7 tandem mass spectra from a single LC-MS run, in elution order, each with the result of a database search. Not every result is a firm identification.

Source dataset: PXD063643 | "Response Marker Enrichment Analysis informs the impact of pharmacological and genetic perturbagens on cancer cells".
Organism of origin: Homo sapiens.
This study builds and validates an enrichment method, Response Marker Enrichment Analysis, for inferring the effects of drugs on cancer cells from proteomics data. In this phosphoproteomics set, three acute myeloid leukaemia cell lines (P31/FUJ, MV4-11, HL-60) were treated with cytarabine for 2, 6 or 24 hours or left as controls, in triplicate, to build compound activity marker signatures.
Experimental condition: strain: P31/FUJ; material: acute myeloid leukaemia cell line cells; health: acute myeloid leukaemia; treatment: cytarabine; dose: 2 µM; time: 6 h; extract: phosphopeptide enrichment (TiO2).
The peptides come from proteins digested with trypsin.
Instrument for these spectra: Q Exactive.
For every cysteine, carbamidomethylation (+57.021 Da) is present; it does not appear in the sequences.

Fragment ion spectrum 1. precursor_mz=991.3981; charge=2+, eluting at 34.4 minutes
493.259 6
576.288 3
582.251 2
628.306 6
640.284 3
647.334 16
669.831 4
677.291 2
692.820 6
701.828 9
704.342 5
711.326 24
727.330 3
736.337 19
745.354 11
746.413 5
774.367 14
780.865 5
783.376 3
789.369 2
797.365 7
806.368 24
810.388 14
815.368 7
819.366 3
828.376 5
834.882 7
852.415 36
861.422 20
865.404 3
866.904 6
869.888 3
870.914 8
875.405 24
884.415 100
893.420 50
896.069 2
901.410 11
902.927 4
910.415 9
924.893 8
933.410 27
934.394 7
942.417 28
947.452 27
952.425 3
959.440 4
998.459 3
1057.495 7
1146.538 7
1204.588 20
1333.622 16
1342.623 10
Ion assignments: 493.259 y(4), 640.284 y(5), 711.326 y(6), 810.388 y(7), 947.452 y(8), 1204.588 y(11), 1333.622 y(12), 576.288 y(5)-CH4SO, 701.828 y(13)-H3PO4 2+, 745.354 y(14)-H3PO4 2+, 780.865 y(15)-H3PO4 2+, 942.417 prec-H3PO4 2+
Leading candidate: VGS[Phospho]ASS[Phospho]EGSIHVAM[Oxidation]GNFR (90%) or VGS[Phospho]AS[Phospho]SEGSIHVAM[Oxidation]GNFR (5%)
Same sequence; the site is what is uncertain.

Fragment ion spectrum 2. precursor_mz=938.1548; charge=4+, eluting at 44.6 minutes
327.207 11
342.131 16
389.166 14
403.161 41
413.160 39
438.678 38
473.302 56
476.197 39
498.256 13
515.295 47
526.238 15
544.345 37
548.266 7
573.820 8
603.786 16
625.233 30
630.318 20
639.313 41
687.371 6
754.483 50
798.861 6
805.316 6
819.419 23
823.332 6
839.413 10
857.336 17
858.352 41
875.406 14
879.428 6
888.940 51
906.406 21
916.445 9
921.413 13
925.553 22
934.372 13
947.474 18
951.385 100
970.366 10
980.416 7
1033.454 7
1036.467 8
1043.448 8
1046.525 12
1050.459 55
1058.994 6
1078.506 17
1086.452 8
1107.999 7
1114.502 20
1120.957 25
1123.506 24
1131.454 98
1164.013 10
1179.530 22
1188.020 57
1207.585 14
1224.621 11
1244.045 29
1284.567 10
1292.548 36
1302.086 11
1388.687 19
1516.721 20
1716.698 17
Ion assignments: 473.302 y(4), 544.345 y(5), 754.483 y(7), 925.553 y(9), 1207.585 y(11), 921.413 y(16) 2+, 1043.448 y(18) 2+, 1123.506 y(30) 3+, 625.233 b(5), 823.332 b(7), 951.385 b(9), 1050.459 b(10), 1224.621 y(12)-H3PO4, 1516.721 y(14)-H3PO4, 798.861 y(14)-H2O 2+, 1058.994 y(19)-H3PO4 2+, 1188.020 y(21)-H3PO4 2+, 1292.548 y(22)-NH3 2+, 805.316 b(7)-H2O, 934.372 b(9)-NH3
Leading candidate: YM[Oxidation]AENPTAGVVQEEEEDNLEYDS[Phospho]DGNPIAPTKK (98%)

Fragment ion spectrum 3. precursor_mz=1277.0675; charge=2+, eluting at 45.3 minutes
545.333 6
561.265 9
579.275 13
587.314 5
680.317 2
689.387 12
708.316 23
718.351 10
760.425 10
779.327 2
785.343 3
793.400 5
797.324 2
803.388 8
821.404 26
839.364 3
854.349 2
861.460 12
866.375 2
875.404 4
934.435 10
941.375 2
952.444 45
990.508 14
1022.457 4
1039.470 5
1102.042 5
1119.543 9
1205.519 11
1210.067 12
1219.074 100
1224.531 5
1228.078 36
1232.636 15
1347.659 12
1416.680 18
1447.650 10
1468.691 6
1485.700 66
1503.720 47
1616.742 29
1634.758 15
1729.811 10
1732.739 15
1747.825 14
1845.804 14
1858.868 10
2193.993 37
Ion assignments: 545.333 y(5), 689.387 y(7), 760.425 y(8), 861.460 y(9), 990.508 y(10), 1119.543 y(11), 1232.636 y(12), 1347.659 y(13), 1732.739 y(16), 1845.804 y(17), 579.275 b(5), 708.316 b(6), 821.404 b(7), 952.444 b(8), 1039.470 b(9), 1416.680 y(14)-H3PO4, 1503.720 y(15)-H3PO4, 1634.758 y(16)-H3PO4, 1747.825 y(17)-H3PO4, 1224.531 y(22)-H2O 2+, 561.265 b(5)-H2O, 803.388 b(7)-H2O, 934.435 b(8)-H2O, 1022.457 b(9)-NH3, 1228.078 prec-H3PO4 2+
Leading candidate: SFSKEELMSS[Phospho]DLEETAGSTSIPK (99%)

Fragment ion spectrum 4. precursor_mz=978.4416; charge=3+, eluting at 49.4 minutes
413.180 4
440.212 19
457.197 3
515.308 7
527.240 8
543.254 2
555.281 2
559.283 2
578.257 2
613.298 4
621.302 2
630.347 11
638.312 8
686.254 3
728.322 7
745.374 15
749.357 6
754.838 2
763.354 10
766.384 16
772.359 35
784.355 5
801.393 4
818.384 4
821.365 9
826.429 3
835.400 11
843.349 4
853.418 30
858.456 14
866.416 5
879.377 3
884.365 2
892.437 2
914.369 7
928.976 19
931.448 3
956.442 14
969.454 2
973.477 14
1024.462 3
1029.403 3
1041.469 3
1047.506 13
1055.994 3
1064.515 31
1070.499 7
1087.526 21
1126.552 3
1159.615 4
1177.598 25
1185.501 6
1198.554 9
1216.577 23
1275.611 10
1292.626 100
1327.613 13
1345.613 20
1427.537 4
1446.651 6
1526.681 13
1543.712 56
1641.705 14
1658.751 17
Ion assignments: 413.180 y(3), 613.298 y(5), 728.322 y(6), 843.349 y(7), 956.442 y(8), 1185.501 y(10), 1641.705 y(14), 766.384 b(6), 853.418 b(7), 1064.515 b(9), 1177.598 b(10), 1292.626 b(11), 630.347 y(6)-H3PO4, 745.374 y(7)-H3PO4, 858.456 y(8)-H3PO4, 973.477 y(9)-H3PO4, 1087.526 y(10)-H3PO4, 1216.577 y(11)-H3PO4, 1345.613 y(12)-H3PO4, 1446.651 y(13)-H3PO4, 1543.712 y(14)-H3PO4, 772.359 y(14)-H3PO4 2+, 1658.751 y(15)-H3PO4, 621.302 b(5)-NH3, 749.357 b(6)-NH3, 835.400 b(7)-H2O, 1275.611 b(11)-NH3, 440.212 int PNID, 638.312 int PNIDPT
Leading candidate: KFTNFQSPNIDPTEENDLDDSLS[Phospho]VK (90%) or KFTNFQSPNIDPTEENDLDDS[Phospho]LSVK (10%)
Same sequence; the site is what is uncertain.

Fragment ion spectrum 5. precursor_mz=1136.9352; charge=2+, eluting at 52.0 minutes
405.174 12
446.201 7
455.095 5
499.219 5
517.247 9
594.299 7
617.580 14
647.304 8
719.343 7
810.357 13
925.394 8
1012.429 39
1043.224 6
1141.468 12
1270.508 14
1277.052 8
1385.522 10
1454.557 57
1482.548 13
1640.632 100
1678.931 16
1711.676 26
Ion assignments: 405.174 y(3), 647.304 y(5), 810.357 y(6), 925.394 y(7), 1012.429 y(8), 1141.468 y(9), 1270.508 y(10), 1385.522 y(11), 1454.557 y(12)-H3PO4, 1640.632 y(13)-H3PO4, 1711.676 y(14)-H3PO4, 446.201 b(4)-H2O, 517.247 b(5)-H2O
Leading candidate: NTFTAWS[Phospho]DEESDYEIDDR (99%)

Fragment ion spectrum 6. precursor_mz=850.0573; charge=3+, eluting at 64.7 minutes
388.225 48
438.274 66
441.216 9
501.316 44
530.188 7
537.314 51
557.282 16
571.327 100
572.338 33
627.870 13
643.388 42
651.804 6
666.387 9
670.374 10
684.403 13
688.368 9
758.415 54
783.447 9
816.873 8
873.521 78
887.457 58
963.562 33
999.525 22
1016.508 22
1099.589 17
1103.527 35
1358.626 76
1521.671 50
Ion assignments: 388.225 y(4), 501.316 y(5), 643.388 y(7), 758.415 y(8), 887.457 y(9), 1016.508 y(10), 1103.527 y(11), 688.368 b(7), 1358.626 y(14)-H3PO4, 1521.671 y(15)-H3PO4, 783.447 b(8)-H2O
Leading candidate: LSAITMALQYGS[Phospho]ESEEDAALAAAR (80%)

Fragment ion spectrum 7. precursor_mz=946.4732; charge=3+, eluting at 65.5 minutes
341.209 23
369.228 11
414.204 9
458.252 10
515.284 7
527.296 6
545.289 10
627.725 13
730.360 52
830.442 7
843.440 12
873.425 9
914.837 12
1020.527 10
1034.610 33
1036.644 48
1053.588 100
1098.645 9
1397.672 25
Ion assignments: 458.252 y(3), 545.289 y(4), 730.360 y(6), 843.440 y(7), 1053.588 y(9), 527.296 y(9) 2+, 1397.672 y(12)
Leading candidate: LHYTPPLQS[Phospho]PIIDNDPLLGQSPWR (45%) or LHYT[Phospho]PPLQSPIIDNDPLLGQSPWR (35%) or LHY[Phospho]TPPLQSPIIDNDPLLGQSPWR (10%)
Same sequence; the site is what is uncertain.